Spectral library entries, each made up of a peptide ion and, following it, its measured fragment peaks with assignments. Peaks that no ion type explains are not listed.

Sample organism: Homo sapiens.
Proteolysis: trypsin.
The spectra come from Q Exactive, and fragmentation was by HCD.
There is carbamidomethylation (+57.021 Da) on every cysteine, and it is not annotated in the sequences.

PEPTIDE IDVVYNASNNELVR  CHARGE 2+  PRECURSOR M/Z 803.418
<peaks>
  [136.076,21%] = immonium Y
  [171.149,11%] = internal-VV-CO
  [175.120,36%] = y1
  [199.144,5%] = internal-VV
  [201.123,9%] = a2
  [215.103,9%] = internal-DV
  [229.119,53%] = b2
  [235.144,12%] = internal-VY-CO
  [263.139,5%] = internal-VY
  [274.188,4%] = y2
  [278.112,5%] = internal-YN
  [300.191,11%] = a3
  [314.172,20%] = internal-DVV
  [328.188,94%] = b3
  [387.271,5%] = y3
  [399.262,11%] = a4
  [427.256,12%] = b4
  [630.355,6%] = y5
  [744.399,16%] = y6
  [831.434,52%] = y7
  [902.472,45%] = y8
  [999.481,4%] = y9-NH3
  [1016.517,86%] = y9
  [1162.549,10%] = y10-NH3
  [1179.577,100%] = y10
  [1278.656,23%] = y11
</peaks>
Probability correct: 99%

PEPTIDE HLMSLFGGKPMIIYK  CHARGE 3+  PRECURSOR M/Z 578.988
<peaks>
  [110.072,59%] = immonium H
  [120.081,50%] = immonium F
  [129.103,100%] = y1-H2O
  [130.087,24%] = y1-NH3
  [136.076,30%] = immonium Y
  [147.113,30%] = y1
  [186.124,13%] = internal-GK
  [201.106,11%] = internal-PM-CO
  [217.137,6%] = internal-LM-CO
  [223.156,34%] = a2
  [229.101,28%] = internal-PM
  [245.133,6%] = internal-LM
  [251.151,44%] = b2
  [310.177,23%] = y2
  [314.154,8%] = internal-LMS-H2O
  [332.163,5%] = internal-LMS
  [342.185,28%] = internal-PMI
  [364.181,15%] = b3-H2O
  [382.191,6%] = b3
  [423.261,10%] = y3
  [451.212,6%] = b4-H2O
  [455.271,10%] = internal-PMII
  [469.222,8%] = b4
  [554.314,5%] = a5
  [564.298,10%] = b5-H2O
  [582.307,11%] = b5
  [729.377,5%] = b6
  [764.441,24%] = y6
  [1006.579,6%] = y9
</peaks>
Probability correct: 99%

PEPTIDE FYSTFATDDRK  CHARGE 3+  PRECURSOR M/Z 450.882
<peaks>
  [120.081,100%] = immonium F
  [129.103,10%] = y1-H2O
  [136.076,54%] = immonium Y
  [161.092,4%] = internal-ST-CO
  [171.077,5%] = internal-ST-H2O
  [189.087,5%] = internal-ST
  [283.145,19%] = a2
  [303.214,7%] = y2
  [311.140,2%] = b2
  [317.663,2%] = y5++
  [353.181,2%] = y6++
  [417.710,2%] = y7-H2O++
  [418.243,11%] = y3
  [426.714,4%] = y7++
  [533.270,7%] = y4
  [634.320,14%] = y5
  [687.343,2%] = y6-H2O
  [705.355,20%] = y6
  [834.412,2%] = y7-H2O
  [852.430,11%] = y7
  [953.480,2%] = y8
</peaks>
Probability correct: 99%